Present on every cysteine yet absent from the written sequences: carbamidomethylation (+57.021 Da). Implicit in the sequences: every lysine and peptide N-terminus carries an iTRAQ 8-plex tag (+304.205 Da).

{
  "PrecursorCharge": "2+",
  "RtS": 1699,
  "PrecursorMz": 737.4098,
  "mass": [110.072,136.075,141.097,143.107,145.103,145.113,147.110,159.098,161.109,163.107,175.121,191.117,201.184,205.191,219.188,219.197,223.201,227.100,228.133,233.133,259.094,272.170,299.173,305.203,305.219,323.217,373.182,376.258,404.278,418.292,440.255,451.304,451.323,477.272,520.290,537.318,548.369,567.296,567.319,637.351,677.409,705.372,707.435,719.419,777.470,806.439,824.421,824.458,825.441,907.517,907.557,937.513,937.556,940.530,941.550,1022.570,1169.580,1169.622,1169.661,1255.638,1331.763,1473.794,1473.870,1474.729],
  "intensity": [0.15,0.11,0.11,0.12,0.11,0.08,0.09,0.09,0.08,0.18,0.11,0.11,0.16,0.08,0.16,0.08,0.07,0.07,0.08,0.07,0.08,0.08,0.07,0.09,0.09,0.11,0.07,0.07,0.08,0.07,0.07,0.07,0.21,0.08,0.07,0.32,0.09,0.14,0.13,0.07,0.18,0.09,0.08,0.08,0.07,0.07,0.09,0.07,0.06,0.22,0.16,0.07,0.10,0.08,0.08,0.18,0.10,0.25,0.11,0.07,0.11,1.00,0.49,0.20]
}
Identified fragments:
m/z 175.121: y1 +R
m/z 272.170: y2 +P
m/z 440.255: y4 +PA
m/z 537.318: y5 +P
m/z 707.435: y7 +GI
m/z 907.557: y9 +LS
m/z 1022.570: y10 +D
m/z 567.319: b2 +FD
m/z 824.458: b5 +LSG
m/z 937.513: b6 +I
m/z 520.290: y5-17
m/z 806.439: b5-18
Ranked matches:
1. FDLSGIPPAPR - 90%
Theoretical neutral mass: 1472.8294 Da; Intensity explained: 17%; Measured neutral mass: 1472.805 Da; Order not fixed by the main ion series: L3-S4, P8-A9

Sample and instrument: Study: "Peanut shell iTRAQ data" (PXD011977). This one is from Arachis hypogaea. Sample conditions: run type: fraction series; material: shell; extract: high-pH reversed-phase peptide fraction; itraq channels: mixed treatment conditions. The proteins underwent trypsin digestion. The measurements were made on TripleTOF 5600.